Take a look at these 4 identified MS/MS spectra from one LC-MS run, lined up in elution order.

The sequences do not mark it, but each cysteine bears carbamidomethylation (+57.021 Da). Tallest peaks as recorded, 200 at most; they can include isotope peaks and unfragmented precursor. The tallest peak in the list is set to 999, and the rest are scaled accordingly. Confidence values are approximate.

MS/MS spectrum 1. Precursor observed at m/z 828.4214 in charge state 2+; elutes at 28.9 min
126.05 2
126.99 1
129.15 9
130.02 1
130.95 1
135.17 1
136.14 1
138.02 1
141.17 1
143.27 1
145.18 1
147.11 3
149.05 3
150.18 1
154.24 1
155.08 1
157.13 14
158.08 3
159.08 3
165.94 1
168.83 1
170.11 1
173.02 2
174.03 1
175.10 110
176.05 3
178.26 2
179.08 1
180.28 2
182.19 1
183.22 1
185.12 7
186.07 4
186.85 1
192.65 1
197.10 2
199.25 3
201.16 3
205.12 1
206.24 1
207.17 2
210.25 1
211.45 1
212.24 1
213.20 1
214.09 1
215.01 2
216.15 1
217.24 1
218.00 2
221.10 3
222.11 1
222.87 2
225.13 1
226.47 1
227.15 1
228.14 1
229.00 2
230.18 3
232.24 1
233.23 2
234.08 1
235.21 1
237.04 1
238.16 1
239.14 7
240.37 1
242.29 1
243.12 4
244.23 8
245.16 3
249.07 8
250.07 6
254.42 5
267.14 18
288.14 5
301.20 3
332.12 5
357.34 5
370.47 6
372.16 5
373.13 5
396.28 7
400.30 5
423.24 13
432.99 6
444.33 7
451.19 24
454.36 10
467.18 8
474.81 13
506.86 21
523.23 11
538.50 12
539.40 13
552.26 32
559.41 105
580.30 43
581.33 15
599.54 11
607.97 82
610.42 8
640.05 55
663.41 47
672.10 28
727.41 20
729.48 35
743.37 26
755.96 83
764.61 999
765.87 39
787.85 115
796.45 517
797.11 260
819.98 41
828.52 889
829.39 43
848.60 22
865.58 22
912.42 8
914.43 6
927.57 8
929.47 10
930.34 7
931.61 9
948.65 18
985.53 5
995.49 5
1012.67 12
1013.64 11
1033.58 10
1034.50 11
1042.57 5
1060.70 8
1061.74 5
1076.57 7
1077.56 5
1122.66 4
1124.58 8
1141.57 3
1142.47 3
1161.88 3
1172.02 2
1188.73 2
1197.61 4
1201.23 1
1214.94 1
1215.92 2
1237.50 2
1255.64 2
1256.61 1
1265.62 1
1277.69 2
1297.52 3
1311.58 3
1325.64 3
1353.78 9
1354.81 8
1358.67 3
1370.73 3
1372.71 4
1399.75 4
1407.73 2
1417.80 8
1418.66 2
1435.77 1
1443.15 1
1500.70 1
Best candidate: LAEHEM[Oxidation]PGLM[Oxidation]ALRR - very likely
PTMs: oxidation on M6 and oxidation on M10
Elemental formula: C69H118N22O21S2
Calculated monoisotopic mass: 1654.8283 Da
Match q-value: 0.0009
Species: Mycolicibacterium smegmatis
Assignments:
  175.10 y(1)
  672.10 y(11)²⁺
  451.19 b(4)
  580.30 b(5)
  552.26 a(5)
  796.45 a(7)
  581.33 b(5) iso1

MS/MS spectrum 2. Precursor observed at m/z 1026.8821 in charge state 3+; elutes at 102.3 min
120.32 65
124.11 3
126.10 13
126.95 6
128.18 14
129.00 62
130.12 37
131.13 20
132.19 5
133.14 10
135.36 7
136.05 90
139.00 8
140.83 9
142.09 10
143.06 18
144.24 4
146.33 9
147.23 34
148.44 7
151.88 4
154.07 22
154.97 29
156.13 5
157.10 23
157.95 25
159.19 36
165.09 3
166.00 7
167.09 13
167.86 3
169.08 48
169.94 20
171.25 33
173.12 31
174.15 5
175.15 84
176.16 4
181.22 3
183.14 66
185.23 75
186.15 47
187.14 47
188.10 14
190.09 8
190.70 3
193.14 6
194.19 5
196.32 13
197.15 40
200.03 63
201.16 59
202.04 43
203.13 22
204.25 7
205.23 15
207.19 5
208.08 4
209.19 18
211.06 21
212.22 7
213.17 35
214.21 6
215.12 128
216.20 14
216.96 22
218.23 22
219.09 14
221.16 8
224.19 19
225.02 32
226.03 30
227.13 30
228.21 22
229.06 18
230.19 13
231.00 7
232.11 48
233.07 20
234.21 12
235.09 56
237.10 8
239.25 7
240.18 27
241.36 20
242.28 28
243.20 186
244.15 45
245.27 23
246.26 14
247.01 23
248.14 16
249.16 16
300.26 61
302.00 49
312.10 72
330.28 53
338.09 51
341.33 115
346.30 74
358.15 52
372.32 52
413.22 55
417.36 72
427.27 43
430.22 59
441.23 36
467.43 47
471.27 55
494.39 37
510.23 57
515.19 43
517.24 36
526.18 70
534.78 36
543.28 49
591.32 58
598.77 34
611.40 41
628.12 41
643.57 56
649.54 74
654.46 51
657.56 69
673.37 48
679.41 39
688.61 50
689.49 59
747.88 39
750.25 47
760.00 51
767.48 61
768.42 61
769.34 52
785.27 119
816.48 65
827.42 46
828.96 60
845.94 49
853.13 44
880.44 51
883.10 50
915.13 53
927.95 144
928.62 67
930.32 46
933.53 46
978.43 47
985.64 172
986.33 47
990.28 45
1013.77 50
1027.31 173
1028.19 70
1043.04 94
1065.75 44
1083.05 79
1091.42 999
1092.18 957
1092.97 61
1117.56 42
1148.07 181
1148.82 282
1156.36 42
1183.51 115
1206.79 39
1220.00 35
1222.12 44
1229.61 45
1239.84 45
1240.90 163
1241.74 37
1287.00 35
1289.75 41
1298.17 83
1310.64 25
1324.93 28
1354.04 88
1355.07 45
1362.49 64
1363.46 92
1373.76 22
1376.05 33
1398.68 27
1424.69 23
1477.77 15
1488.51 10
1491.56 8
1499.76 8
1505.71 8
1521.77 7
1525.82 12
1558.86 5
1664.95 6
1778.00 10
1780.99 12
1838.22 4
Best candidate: EIIEDNAIPDDVTIQVLTQSRPELITR - very likely
PTMs: none
Elemental formula: C133H224N36O47
Calculated monoisotopic mass: 3077.6245 Da
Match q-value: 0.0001
Species: Mycolicibacterium smegmatis
Assignments:
  175.15 y(1)
  927.95 y(16)²⁺
  1043.04 y(18)²⁺
  1091.42 y(19)²⁺
  1148.07 y(20)²⁺
  1183.51 y(21)²⁺
  1298.17 y(23)²⁺
  243.20 b(2)
  785.27 b(7)
  1354.04 y(24)-NH3²⁺
  880.44 b(8)-H2O
  215.12 a(2)

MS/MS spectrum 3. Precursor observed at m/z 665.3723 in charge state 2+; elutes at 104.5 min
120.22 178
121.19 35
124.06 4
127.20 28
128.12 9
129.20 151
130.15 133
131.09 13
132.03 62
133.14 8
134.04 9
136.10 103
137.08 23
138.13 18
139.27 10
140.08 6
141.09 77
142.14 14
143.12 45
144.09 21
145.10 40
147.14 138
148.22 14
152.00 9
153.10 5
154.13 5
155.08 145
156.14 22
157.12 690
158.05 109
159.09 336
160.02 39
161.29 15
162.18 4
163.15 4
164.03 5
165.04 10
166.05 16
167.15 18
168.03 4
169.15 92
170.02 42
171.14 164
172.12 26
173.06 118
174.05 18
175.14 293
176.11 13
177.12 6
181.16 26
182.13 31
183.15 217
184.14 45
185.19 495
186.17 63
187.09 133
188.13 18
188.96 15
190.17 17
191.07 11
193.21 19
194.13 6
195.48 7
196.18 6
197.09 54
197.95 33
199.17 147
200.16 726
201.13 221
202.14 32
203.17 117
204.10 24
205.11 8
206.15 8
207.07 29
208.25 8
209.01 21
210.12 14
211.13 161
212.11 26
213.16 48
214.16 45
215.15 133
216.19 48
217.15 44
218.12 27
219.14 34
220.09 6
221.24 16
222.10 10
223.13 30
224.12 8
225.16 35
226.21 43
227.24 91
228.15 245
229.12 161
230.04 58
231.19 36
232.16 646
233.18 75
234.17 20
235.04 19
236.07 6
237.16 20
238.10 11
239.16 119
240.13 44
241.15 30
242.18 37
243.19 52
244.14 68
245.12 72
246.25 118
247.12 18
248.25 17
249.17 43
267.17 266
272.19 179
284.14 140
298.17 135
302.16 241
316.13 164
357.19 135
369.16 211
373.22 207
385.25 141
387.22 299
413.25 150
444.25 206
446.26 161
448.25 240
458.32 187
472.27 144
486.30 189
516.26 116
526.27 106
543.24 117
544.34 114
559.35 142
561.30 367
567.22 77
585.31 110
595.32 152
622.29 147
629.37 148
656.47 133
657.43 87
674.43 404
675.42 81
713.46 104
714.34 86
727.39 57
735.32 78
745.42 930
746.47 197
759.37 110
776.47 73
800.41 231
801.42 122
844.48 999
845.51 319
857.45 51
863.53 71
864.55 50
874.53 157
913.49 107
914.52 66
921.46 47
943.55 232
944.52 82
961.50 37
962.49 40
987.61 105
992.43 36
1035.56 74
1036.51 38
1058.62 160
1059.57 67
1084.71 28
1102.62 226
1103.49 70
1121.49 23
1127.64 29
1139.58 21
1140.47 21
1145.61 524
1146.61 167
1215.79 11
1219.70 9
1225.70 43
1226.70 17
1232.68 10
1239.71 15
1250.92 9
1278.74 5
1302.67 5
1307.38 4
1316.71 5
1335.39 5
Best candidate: ALSDVVALITDGR - near certain
PTMs: none
Elemental formula: C57H100N16O20
Calculated monoisotopic mass: 1328.7300 Da
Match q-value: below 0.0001
Species: Mycolicibacterium smegmatis
Assignments:
  175.14 y(1)
  232.16 y(2)
  448.25 y(4)
  561.30 y(5)
  674.43 y(6)
  745.42 y(7)
  373.22 y(7)²⁺
  844.48 y(8)
  943.55 y(9)
  472.27 y(9)²⁺
  1058.62 y(10)
  1145.61 y(11)
  185.19 b(2)
  272.19 b(3)
  387.22 b(4)
  486.30 b(5)
  585.31 b(6)
  215.15 y(2)-NH3
  727.39 y(7)-H2O
  369.16 b(4)-H2O
  157.12 a(2)
  244.14 a(3)
  458.32 a(5)
  675.42 y(6) iso1
  746.47 y(7) iso1
  845.51 y(8) iso1
  944.52 y(9) iso1
  1059.57 y(10) iso1
  1146.61 y(11) iso1

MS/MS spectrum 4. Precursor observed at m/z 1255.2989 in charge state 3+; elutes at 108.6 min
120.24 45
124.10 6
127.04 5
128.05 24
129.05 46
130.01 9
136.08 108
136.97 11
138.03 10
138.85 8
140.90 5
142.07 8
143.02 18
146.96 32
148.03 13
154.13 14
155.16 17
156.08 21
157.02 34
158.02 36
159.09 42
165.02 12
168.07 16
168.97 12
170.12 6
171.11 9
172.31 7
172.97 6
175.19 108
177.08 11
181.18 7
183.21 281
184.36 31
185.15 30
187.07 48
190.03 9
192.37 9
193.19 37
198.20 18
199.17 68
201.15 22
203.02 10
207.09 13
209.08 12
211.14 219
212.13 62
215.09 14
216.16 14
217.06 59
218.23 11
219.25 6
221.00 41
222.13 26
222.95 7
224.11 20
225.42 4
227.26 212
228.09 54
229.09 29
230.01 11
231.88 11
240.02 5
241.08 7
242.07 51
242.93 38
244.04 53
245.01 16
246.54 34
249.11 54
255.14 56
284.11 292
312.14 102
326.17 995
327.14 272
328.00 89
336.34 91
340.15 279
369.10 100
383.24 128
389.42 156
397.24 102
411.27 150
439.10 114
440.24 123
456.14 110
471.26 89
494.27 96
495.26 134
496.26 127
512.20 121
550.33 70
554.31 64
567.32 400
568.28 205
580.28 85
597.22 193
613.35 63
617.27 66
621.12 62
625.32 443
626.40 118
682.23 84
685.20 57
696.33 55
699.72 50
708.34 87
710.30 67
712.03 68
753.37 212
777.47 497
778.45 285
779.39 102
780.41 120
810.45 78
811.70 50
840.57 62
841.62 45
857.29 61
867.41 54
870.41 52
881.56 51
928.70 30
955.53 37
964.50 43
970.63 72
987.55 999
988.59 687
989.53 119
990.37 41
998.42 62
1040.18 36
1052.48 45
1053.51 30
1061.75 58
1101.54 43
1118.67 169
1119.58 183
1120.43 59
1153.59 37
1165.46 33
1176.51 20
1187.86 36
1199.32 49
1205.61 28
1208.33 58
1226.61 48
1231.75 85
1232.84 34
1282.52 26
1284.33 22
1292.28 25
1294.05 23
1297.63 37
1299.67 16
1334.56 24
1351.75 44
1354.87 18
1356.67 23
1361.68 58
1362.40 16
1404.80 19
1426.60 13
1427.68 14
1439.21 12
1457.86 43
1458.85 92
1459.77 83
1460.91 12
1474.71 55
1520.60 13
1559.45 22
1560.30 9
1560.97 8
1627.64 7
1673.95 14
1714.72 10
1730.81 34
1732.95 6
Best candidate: ADPLDLQGAGDQGLMFGYAIGDTPELMPLPIALAHR - near certain
PTMs: none
Elemental formula: C168H263N43O51S2
Calculated monoisotopic mass: 3762.8750 Da
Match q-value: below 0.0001
Species: Mycolicibacterium smegmatis
Assignments:
  175.19 y(1)
  312.14 y(2)
  383.24 y(3)
  496.26 y(4)
  567.32 y(5)
  777.47 y(7)
  389.42 y(7)²⁺
  987.55 y(9)
  1118.67 y(10)
  1231.75 y(11)
  1457.86 y(13)
  780.41 y(14)²⁺
  1292.28 y(24)²⁺
  187.07 b(2)
  284.11 b(3)
  397.24 b(4)
  512.20 b(5)
  625.32 b(6)
  753.37 b(7)
  810.45 b(8)
  881.56 b(9)
  1351.75 b(14)
  550.33 y(5)-NH3
  159.09 a(2)
  494.27 y(9)²⁺ or b(5)-H2O
  136.08 immonium Y
  626.40 b(6) iso1
  778.45 y(7) iso1
  988.59 y(9) iso1
  1232.84 y(11) iso1

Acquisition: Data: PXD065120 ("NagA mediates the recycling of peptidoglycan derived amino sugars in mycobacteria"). Origin (species): Mycolicibacterium smegmatis. Recorded for this sample: material: whole cells; medium: Middlebrook 7H9; time: mid-exponential phase (OD600 0.8); genotype: nagA deletion mutant. Proteins were proteolysed with trypsin. What were the spectra measured on? Orbitrap Fusion. The fragment scans are low resolution (about ±0.5 m/z).